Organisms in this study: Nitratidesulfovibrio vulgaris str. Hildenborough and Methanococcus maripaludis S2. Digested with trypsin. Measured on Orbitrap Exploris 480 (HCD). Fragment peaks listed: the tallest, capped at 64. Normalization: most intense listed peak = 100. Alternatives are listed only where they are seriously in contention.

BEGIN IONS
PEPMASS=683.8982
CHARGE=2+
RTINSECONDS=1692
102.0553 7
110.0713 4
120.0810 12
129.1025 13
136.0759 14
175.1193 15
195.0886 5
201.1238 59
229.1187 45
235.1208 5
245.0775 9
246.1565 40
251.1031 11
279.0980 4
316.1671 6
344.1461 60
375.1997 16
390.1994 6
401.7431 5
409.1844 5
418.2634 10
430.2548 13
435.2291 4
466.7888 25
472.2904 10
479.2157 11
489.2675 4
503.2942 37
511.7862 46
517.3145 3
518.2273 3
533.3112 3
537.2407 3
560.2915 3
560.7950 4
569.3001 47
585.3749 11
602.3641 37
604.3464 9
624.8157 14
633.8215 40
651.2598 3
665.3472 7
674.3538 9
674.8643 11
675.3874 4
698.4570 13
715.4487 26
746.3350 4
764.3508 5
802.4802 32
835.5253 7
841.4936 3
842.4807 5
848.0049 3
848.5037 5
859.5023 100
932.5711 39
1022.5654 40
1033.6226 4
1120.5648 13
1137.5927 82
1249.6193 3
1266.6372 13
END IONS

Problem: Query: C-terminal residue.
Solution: R (arginine).

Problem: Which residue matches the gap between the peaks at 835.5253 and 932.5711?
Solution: A residue mass of 97.0528, that of proline (P), matches the observed gap of 97.0458.

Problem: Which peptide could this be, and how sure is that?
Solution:
1. VSFTPHLLPVTR (very strong, 99%)

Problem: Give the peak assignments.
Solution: Imm-H = 110.07, Imm-F = 120.08, y1 = 175.12, b3-H2O = 316.17, y7++ = 418.26, b4 = 435.23, y8++ = 466.79, y4 = 472.29, y9++ = 517.31, y5 = 585.37, precursor-NH3++ = 675.39, y6 = 698.46, y7 = 835.53, y8 = 932.57, y9 = 1033.62